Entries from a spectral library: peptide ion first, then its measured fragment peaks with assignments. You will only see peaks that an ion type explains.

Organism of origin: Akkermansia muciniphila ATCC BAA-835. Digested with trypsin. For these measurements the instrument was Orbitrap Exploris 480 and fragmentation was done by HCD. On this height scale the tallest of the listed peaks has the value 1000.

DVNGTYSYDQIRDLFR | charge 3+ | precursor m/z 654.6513
120.080 = 68 immonium F
136.076 = 115 immonium Y
144.077 = 18 NG-CO internal
159.077 = 17 GT internal
172.071 = 71 NG internal
175.119 = 107 y1
187.108 = 1000 a2
214.119 = 19 VN internal
215.103 = 242 b2
255.108 = 39 NGT-H2O internal
273.120 = 31 NGT internal
305.161 = 19 y2-NH3
329.144 = 44 b3
386.168 = 25 b4
435.273 = 153 y3
469.202 = 19 b5-H2O
474.275 = 263 y7²⁺
531.792 = 45 y8²⁺
550.299 = 35 y4
613.320 = 117 y9²⁺
656.835 = 373 y10²⁺
689.373 = 29 y5-NH3
729.364 = 20 y11-H2O²⁺
738.367 = 527 y11²⁺
788.891 = 219 y12²⁺
808.396 = 84 y13-H2O²⁺
817.402 = 520 y13²⁺
865.426 = 112 y14-H2O²⁺
865.915 = 397 y14-NH3²⁺
874.426 = 771 y14²⁺
947.543 = 27 y7
1045.540 = 40 y8-NH3
1208.597 = 24 y9-NH3
1295.643 = 48 y10-NH3
Estimated confidence: near certain, 99%

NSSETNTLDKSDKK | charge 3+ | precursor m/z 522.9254
102.055 = 90 immonium E
129.102 = 376 y1-H2O
130.086 = 155 y1-NH3
147.077 = 67 SS-CO internal
147.113 = 274 y1
157.061 = 295 SS-H2O internal
174.087 = 562 a2
175.072 = 84 SS internal
184.073 = 53 b2-H2O
185.055 = 72 b2-NH3
189.086 = 122 SE-CO internal
202.082 = 422 b2
216.098 = 104 TN internal
217.082 = 121 SE internal
257.197 = 78 y2-H2O
275.208 = 586 y2
303.185 = 58 y5²⁺
390.234 = 58 y3
400.150 = 44 b4-H2O
446.187 = 87 ETNT internal
458.763 = 50 y8-H2O²⁺
467.766 = 99 y8²⁺
477.265 = 146 y4
515.780 = 59 y9-H2O²⁺
516.277 = 65 y9-NH3²⁺
516.925 = 120 parent-H2O³⁺
517.253 = 131 parent-NH3³⁺
524.782 = 164 y9²⁺
566.305 = 99 y10-H2O²⁺
566.797 = 185 y10-NH3²⁺
575.308 = 748 y10²⁺
605.359 = 167 y5
630.826 = 230 y11-H2O²⁺
639.829 = 479 y11²⁺
674.336 = 217 y12-H2O²⁺
683.345 = 1000 y12²⁺
717.857 = 76 y13-H2O²⁺
718.359 = 82 y13-NH3²⁺
720.392 = 347 y6
726.864 = 381 y13²⁺
833.480 = 236 y7
934.524 = 169 y8
1031.541 = 46 y9-NH3
1048.567 = 174 y9
1132.573 = 105 y10-NH3
1149.617 = 101 y10
Estimated confidence: near certain, 99%